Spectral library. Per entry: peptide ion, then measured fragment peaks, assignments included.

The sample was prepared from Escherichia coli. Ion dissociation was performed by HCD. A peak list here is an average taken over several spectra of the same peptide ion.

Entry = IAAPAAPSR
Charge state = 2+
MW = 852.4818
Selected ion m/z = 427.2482
#m/z, I, Ion
102.0554, 10, 
110.0716, 14, 
112.0874, 2, immonium R-NH3
115.0868, 3, internal AA-CO
116.0709, 2, 
120.0811, 12, 
127.0868, 11, 
128.1072, 2, 
129.1024, 85, 
130.0864, 20, 
134.9934, 4, 
136.0759, 19, 
141.1025, 16, 
143.0815, 2, internal AA
143.1181, 3, 
147.1129, 23, 
155.0813, 4, 
155.1180, 3, 
157.1337, 28, a2
158.0925, 3, y1-NH3
171.1132, 3, 
175.1195, 18, y1
183.1133, 10, 
183.1496, 2, 
185.1287, 78, b2
197.1287, 3, 
200.1396, 8, 
201.1235, 9, 
211.1445, 5, 
226.1552, 3, 
244.1655, 12, 
256.1657, 14, b3
258.1450, 8, 
271.1071, 9, 
276.1559, 4, 
299.6693, 100, y6++
303.4142, 5, 
314.1953, 13, 
335.1875, 12, y7++
342.1777, 5, y3-NH3
359.2037, 18, y3
389.2411, 3, 
394.6914, 3, 
397.2247, 3, 
398.1799, 10, 
403.2315, 3, 
409.2307, 8, 
430.2411, 23, y4
490.2648, 8, 
501.2786, 38, y5
539.7984, 20, 
551.2641, 5, 
581.3062, 5, y6-NH3
589.2937, 9, 
591.2908, 4, 
598.3307, 94, y6
627.3841, 9, 
634.3009, 6, 
669.3681, 32, y7
690.3577, 7, 
698.2991, 5, 
740.4050, 25, y8
803.4402, 7, 
833.4116, 3, 
Confidence in the match: 99%

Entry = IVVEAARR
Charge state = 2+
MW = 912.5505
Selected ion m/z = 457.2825
#m/z, I, Ion
70.0658, 25, 
72.0814, 36, immonium V
74.0607, 3, 
84.0450, 6, immonium E-H2O
84.0814, 18, 
86.0970, 100, immonium L/I
88.0398, 3, 
101.0714, 5, 
102.0554, 4, immonium E
110.0717, 15, 
112.0873, 14, immonium R-NH3
114.3162, 4, 
115.0869, 3, 
116.0709, 2, 
120.0812, 3, 
129.1025, 26, 
130.0866, 5, 
136.0760, 10, 
147.1129, 9, 
157.1092, 2, y1-H2O
158.0926, 4, y1-NH3
171.1493, 7, internal VV-CO
175.1192, 56, y1
185.1651, 92, a2
186.1240, 11, 
199.1445, 5, internal VV
201.1237, 4, internal VE-CO
213.1600, 63, b2
229.1184, 4, internal VE
237.1512, 15, y4++
244.0930, 9, 
244.1658, 4, 
301.6728, 4, y5++
312.2284, 7, b3
342.6939, 3, y6-NH3++
351.2066, 40, y6++
385.2317, 2, y3-NH3
400.7409, 31, y7++
402.2582, 4, y3
446.2366, 2, 
447.7260, 10, 
448.2792, 4, precursor-H2O++
448.7733, 3, precursor-NH3++
473.2942, 11, y4
504.2904, 8, 
527.2948, 6, 
545.3056, 6, 
558.3277, 7, 
584.3285, 2, y5-H2O
585.3114, 11, y5-NH3
602.3379, 14, y5
603.3525, 11, 
641.3752, 4, 
659.3853, 3, 
684.3821, 23, y6-NH3
701.4058, 24, y6
702.4182, 20, y6 M+1
739.4473, 8, b7
757.4578, 7, 
783.4480, 5, y7-NH3
800.4747, 4, y7
Confidence in the match: 99%